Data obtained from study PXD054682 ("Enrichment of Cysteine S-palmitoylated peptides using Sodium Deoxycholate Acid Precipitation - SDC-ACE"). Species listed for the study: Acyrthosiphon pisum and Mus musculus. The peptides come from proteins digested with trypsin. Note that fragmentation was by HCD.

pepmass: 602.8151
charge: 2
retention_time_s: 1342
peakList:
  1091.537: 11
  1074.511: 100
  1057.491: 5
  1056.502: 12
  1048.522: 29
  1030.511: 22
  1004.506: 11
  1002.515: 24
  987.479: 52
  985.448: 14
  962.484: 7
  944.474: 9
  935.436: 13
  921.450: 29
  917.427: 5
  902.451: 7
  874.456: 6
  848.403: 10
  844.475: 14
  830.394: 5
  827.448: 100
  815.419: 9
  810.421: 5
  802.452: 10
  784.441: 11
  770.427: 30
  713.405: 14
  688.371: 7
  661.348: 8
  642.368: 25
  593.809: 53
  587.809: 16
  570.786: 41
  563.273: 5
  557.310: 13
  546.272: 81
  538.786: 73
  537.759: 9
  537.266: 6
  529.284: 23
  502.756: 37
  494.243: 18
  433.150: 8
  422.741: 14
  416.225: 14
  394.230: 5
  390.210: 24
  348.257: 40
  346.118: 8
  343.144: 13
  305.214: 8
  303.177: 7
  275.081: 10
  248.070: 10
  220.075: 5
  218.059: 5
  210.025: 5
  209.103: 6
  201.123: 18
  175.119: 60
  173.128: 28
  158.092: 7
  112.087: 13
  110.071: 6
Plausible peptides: {"ISC(+57.02)GGAIRSQR": "near certain, 99%"}
Modified residues: carbamidomethylation on C3; Molecular formula: C47H85N19O16S; Precursor mass error: +1.2 ppm; Order taken from the database: G5-R8
Explained peaks: 112.09 is Imm-R-NH3 | 158.09 is y(1)-NH3 | 173.13 is a(2) | 175.12 is y(1) | 201.12 is b(2) | 218.06 is internal C(+57.02)G | 220.08 is internal SC(+57.02)-CO | 248.07 is internal SC(+57.02) | 275.08 is internal C(+57.02)GG | 303.18 is y(2) | 343.14 is b(3)-H2O | 346.12 is internal C(+57.02)GGA | 390.21 is y(3) | 394.23 is y(7) 2+ | 422.74 is y(8) 2+ | 494.24 is y(9)-NH3 2+ | 502.76 is y(9) 2+ | 529.28 is y(4)-NH3 | 537.27 is y(10)-H2O 2+ | 537.76 is y(10)-NH3 2+ | 546.27 is y(10) 2+ | 593.81 is prec-H2O 2+ | 642.37 is y(5)-NH3 | 713.41 is y(6)-NH3 | 770.43 is y(7)-NH3 | 815.42 is b(8) | 827.45 is y(8)-NH3 | 844.48 is y(8) | 874.46 is a(9) | 902.45 is b(9) | 987.48 is y(9)-NH3 | 1002.52 is a(10) | 1004.51 is y(9) | 1030.51 is b(10) | 1074.51 is y(10)-NH3 | 1091.54 is y(10)